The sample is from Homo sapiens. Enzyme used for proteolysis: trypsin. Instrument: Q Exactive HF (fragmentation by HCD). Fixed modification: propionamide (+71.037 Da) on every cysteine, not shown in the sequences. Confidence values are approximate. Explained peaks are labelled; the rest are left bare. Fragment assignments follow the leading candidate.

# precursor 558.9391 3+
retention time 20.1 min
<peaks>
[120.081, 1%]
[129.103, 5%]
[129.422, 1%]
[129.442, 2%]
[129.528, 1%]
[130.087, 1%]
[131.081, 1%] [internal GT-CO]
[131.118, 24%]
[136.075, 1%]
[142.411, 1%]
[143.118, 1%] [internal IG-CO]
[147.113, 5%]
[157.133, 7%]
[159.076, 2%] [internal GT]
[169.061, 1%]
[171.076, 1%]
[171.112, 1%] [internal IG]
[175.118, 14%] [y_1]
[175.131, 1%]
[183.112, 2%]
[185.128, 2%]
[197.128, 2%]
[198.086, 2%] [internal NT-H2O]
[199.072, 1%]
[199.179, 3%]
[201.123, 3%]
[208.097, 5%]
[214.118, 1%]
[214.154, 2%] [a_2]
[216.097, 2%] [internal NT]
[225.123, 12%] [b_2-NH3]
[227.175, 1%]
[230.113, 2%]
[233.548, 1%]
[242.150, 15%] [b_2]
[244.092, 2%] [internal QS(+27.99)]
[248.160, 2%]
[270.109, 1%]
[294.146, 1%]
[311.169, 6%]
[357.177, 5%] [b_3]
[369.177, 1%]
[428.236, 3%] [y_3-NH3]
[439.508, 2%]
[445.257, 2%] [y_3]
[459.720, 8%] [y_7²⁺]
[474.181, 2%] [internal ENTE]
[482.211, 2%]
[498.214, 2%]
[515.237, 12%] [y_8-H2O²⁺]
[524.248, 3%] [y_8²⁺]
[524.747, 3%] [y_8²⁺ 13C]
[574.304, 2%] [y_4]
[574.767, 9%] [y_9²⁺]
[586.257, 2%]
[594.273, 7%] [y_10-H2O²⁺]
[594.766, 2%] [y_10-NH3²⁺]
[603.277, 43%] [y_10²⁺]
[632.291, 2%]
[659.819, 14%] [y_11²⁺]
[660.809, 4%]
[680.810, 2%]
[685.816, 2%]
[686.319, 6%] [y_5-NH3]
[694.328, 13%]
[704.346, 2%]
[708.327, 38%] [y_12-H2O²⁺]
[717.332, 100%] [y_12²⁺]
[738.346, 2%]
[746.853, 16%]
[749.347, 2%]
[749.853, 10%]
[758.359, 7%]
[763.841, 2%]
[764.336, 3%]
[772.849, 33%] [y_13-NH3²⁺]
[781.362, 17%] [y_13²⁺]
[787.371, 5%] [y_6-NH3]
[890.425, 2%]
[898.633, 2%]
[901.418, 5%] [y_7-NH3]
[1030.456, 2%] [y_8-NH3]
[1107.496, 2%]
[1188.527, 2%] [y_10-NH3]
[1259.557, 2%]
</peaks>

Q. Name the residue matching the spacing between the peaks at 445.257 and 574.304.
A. Observed difference: 129.047. Matching residue: glutamate (E). Residue mass: 129.043.

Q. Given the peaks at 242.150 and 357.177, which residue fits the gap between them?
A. Peak-to-peak difference 115.027; matches serine (S) with formylation, residue mass 115.027.

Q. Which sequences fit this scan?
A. {"LQS(+27.99)IGTENTEENRR": "90%"}

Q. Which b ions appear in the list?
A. b2 and b3.

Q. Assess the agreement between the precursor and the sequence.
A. The mass error is -0.8 ppm, as the calculated m/z is 558.9396.

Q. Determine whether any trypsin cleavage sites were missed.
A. Total missed: 1 (after R13).